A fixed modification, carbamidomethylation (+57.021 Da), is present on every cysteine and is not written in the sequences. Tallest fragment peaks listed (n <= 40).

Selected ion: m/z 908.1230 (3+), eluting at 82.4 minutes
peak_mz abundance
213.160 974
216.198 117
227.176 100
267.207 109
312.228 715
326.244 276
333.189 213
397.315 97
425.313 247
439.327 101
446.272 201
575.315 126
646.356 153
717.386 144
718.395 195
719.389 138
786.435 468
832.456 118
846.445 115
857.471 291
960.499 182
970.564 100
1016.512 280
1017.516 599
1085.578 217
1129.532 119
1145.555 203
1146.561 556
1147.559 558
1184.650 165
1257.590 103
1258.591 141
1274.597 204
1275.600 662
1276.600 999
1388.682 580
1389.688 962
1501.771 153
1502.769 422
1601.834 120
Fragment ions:
m/z 786.435: y7+
m/z 857.471: y8+ +A
m/z 970.564: y9+ +I
m/z 1085.578: y10+ +D
m/z 1184.650: y11+ +V
m/z 832.456: b7+
Proposed sequence: TKDNFLICSSESGVVDIAPSQVVEK, probability 0.90
Mods: only the fixed ones
Chemical formula: C117H192N30O42S
Share of listed intensity explained: 11%
Cleavages seen: 6 of 24
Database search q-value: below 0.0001
Protein: Glutamate synthase large subunit (gltB, A0AAX1K0V6)
Protein positions: 363-387
Protein's organism: Streptococcus mutans
Stretches of unproven order: T1-I7, C8-V14, P19-K25

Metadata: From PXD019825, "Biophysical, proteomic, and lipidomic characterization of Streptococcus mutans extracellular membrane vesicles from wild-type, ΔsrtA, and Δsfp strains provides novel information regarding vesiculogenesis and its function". Origin (species): Streptococcus mutans serotype C. Sample details: material: cytoplasmic membrane; medium: Terleckyj defined medium; genotype: srtA deletion. Peptides were generated by digestion with trypsin. Note that the instrument was Q Exactive HF.